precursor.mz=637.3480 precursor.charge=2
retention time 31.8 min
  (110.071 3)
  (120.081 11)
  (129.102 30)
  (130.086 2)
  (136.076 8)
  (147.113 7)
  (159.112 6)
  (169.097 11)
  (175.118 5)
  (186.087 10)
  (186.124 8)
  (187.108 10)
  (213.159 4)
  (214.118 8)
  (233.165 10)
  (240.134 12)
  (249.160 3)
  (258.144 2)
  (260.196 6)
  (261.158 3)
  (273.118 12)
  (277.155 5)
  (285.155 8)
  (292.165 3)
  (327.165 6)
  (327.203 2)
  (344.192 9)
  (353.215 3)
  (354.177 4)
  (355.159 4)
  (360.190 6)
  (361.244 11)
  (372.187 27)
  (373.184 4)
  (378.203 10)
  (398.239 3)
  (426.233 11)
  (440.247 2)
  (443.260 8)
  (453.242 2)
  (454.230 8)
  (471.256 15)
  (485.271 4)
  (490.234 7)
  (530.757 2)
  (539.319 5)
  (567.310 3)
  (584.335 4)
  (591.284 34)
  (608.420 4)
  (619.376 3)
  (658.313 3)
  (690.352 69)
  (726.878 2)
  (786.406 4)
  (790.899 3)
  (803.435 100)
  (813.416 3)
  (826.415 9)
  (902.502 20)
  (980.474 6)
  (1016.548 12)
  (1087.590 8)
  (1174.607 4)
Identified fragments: 175.12 is y1+ +R, 490.23 is y4+ +NNS, 591.28 is y5+ +T, 690.35 is y6+ +V, 803.44 is y7+ +I, 902.50 is y8+ +V, 1016.55 is y9+ +N, 1087.59 is y10+ +A, 1174.61 is y11+ +S, 187.11 is b2+ +VS, 258.14 is b3+ +A, 372.19 is b4+ +N, 471.26 is b5+ +V, 584.34 is b6+ +I, 786.41 is y7-NH3+, 169.10 is b2-H2O+, 240.13 is b3-H2O+, 354.18 is b4-H2O+, 355.16 is b4-NH3+, 453.24 is b5-H2O+, 454.23 is b5-NH3+, 567.31 is b6-NH3+, 159.11 is a2+, 344.19 is a4+, 443.26 is a5+, 186.09 is internal-AN, 186.12 is internal-NV-CO, 213.16 is internal-VI, 214.12 is internal-NV, 273.12 is internal-SAN, 285.16 is internal-ANV, 327.20 is internal-NVI, 398.24 is internal-ANVI
Peptide matches:
#1 VSANVIVTNNSR 0.99
Mods: none; Molecular formula: C52H92N18O19; Theoretical neutral mass: 1272.6786 Da; Explained intensity: 70%; Backbone bonds with an ion: 9 of 11; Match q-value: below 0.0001; Source protein: Phosrestin-1 (A0A7M7GE38); Species: Nasonia vitripennis; Measured neutral mass: 1272.681 Da; Order not shown by the fragments: N9-S11

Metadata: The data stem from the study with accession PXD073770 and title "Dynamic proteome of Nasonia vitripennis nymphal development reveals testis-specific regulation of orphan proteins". Taxon: Nasonia vitripennis. The digest was prepared with trypsin. For these measurements the instrument was Q Exactive HF.